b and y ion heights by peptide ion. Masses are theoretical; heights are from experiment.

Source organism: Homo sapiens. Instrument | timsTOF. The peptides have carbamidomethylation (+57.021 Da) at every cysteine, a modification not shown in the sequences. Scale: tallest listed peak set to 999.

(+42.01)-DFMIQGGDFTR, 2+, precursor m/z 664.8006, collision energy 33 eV
productMz=276.167, h=473, label=y2
productMz=305.113, h=701, label=b2
productMz=423.235, h=228, label=y3
productMz=436.154, h=648, label=b3
productMz=538.262, h=204, label=y4
productMz=549.238, h=82, label=b4
productMz=595.283, h=400, label=y5
productMz=652.305, h=999, label=y6
productMz=677.296, h=375, label=b5
productMz=734.318, h=192, label=b6
productMz=780.363, h=563, label=y7
productMz=893.448, h=550, label=y8
productMz=1024.488, h=310, label=y9

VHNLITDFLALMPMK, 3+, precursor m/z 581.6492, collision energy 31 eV
productMz=351.178, h=500, label=b3
productMz=375.206, h=999, label=y3
productMz=464.262, h=315, label=b4
productMz=506.247, h=384, label=y4
productMz=577.346, h=558, label=b5
productMz=619.331, h=174, label=y5
productMz=678.393, h=421, label=b6
productMz=690.368, h=252, label=y6
productMz=793.420, h=326, label=b7
productMz=803.452, h=405, label=y7
productMz=940.489, h=515, label=b8
productMz=950.520, h=363, label=y8
productMz=1053.573, h=147, label=b9
productMz=1124.610, h=205, label=b10

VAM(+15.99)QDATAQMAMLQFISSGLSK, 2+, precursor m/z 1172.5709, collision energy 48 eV
productMz=404.250, h=496, label=y4
productMz=446.207, h=510, label=b4
productMz=491.282, h=388, label=y5
productMz=561.234, h=618, label=b5
productMz=578.314, h=446, label=y6
productMz=632.271, h=999, label=b6
productMz=691.398, h=604, label=y7
productMz=733.319, h=589, label=b7
productMz=804.356, h=582, label=b8
productMz=838.467, h=690, label=y8
productMz=932.414, h=647, label=b9
productMz=966.525, h=697, label=y9
productMz=1063.455, h=668, label=b10
productMz=1134.492, h=259, label=b11
productMz=1210.650, h=481, label=y11
productMz=1265.532, h=539, label=b12
productMz=1281.687, h=460, label=y12
productMz=1378.616, h=180, label=b13
productMz=1412.728, h=259, label=y13
productMz=1506.675, h=323, label=b14
productMz=1540.786, h=503, label=y14

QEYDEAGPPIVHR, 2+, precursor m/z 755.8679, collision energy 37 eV
productMz=258.108, h=532, label=b2
productMz=312.178, h=999, label=y2
productMz=411.246, h=617, label=y3
productMz=421.172, h=467, label=b3
productMz=524.330, h=187, label=y4
productMz=536.199, h=292, label=b4
productMz=621.383, h=231, label=y5
productMz=665.241, h=152, label=b5

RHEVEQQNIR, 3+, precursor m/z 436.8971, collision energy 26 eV
productMz=261.643, h=527, label=b4^2+
productMz=288.203, h=354, label=y2
productMz=390.193, h=628, label=b6^2+
productMz=394.206, h=413, label=y6^2+
productMz=402.246, h=750, label=y3
productMz=423.210, h=999, label=b3
productMz=508.262, h=413, label=y8^2+
productMz=530.305, h=413, label=y4
productMz=651.321, h=261, label=b5
productMz=658.363, h=143, label=y5
productMz=779.379, h=333, label=b6
productMz=787.406, h=350, label=y6

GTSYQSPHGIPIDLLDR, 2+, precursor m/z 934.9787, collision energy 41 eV
productMz=290.146, h=819, label=y2
productMz=403.230, h=999, label=y3
productMz=409.172, h=593, label=b4
productMz=516.314, h=928, label=y4
productMz=537.230, h=297, label=b5
productMz=624.262, h=567, label=b6
productMz=631.341, h=245, label=y5
productMz=721.315, h=245, label=b7
productMz=841.478, h=567, label=y7
productMz=858.374, h=226, label=b8
productMz=915.396, h=451, label=b9
productMz=954.562, h=458, label=y8
productMz=1011.583, h=374, label=y9
productMz=1028.480, h=354, label=b10
productMz=1148.642, h=567, label=y10
productMz=1238.616, h=239, label=b12
productMz=1245.695, h=425, label=y11
productMz=1332.727, h=239, label=y12